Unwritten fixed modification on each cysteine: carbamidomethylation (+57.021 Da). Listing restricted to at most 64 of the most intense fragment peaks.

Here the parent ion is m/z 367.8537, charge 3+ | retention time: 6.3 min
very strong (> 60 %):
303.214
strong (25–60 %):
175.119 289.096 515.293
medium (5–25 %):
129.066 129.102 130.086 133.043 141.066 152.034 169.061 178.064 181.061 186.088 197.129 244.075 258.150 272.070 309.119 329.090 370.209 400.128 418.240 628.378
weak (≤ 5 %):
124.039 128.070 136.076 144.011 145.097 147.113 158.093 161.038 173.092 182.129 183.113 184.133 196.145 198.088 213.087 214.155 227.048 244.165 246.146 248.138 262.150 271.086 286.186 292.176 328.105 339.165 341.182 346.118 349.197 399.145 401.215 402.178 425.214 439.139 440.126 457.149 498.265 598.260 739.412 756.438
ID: GQCQIPDKR
Probability correct: 99%
Monoisotopic mass: 1100.5397 Da | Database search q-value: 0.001 | Neutral mass: 1100.539 Da | Termini: one end was not made by the enzyme
Explained peaks: 133.043 [immonium C(cam)], 158.093 [a2+], 169.061 [b2-NH3+], 175.119 [y1+], 186.088 [b2+], 213.087 [internal PD], 258.150 [y4++], 286.186 [y2-NH3+], 289.096 [internal QC], 303.214 [y2+], 328.105 [b3-H2O+], 329.090 [b3-NH3+], 341.182 [internal PDK], 346.118 [b3+], 370.209 [y6-NH3++], 401.215 [y3-NH3+], 402.178 [internal CQI], 418.240 [y3+], 457.149 [b4-NH3+], 498.265 [y4-NH3+], 515.293 [y4+], 628.378 [y5+], 739.412 [y6-NH3+], 756.438 [y6+]

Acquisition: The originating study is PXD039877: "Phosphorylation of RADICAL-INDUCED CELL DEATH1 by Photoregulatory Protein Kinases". Origin (species): Arabidopsis thaliana. Experimental condition: material: recombinant GST-RCD1 protein; treatment: in vitro kinase assay with GST-PPK4; extract: TiO2 phosphopeptide enrichment. The proteins were cleaved with trypsin. Acquisition: HCD on Q Exactive HF.